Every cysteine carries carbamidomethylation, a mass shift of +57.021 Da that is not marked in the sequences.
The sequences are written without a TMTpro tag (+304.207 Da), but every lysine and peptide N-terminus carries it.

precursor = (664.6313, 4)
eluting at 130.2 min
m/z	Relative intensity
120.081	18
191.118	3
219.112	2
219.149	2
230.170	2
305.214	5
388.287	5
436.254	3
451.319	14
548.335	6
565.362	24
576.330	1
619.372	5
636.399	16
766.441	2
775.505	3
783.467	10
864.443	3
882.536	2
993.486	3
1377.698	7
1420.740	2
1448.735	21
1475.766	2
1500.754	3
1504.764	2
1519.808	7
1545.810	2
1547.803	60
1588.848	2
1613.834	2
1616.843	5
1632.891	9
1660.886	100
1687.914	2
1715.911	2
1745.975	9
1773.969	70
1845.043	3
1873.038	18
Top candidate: MLAEDELRDAVLLVFANK (very high)
Molecular formula: C107[13C]14H201N25[15N]4O34S
Calculated mass: 2654.4963 Da
Matched intensity: 92%
Bonds covered: 12 of 17
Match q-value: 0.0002
Neutral mass: 2654.496 Da
Peak labels: 1660.886 b12, 1773.969 b13, 1547.803 b11, 565.362 y2, 1448.735 b10, 120.081 Imm-F, 1873.038 b14, 636.399 y3, 451.319 y1, 783.467 y4, 1632.891 a12, 1745.975 a13, 1519.808 a11, 1377.698 b9, 548.335 y2-NH3, 305.214 cleaved tag, 619.372 y3-NH3, 191.118 internal-FA-CO, 864.443 b5, 1845.043 a14, 993.486 b6, 436.254 b1, 219.112 internal-FA, 766.441 y4-NH3, 882.536 y5, 1420.740 a10

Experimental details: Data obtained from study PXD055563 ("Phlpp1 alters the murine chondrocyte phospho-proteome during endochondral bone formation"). The sample is from Mus musculus. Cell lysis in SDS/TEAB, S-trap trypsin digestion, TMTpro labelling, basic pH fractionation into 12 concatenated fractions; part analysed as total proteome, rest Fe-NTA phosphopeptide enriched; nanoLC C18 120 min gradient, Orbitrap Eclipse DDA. Sample conditions: material: chondrocytes; extract: total protein (unenriched); fraction: 02. The protease here was trypsin.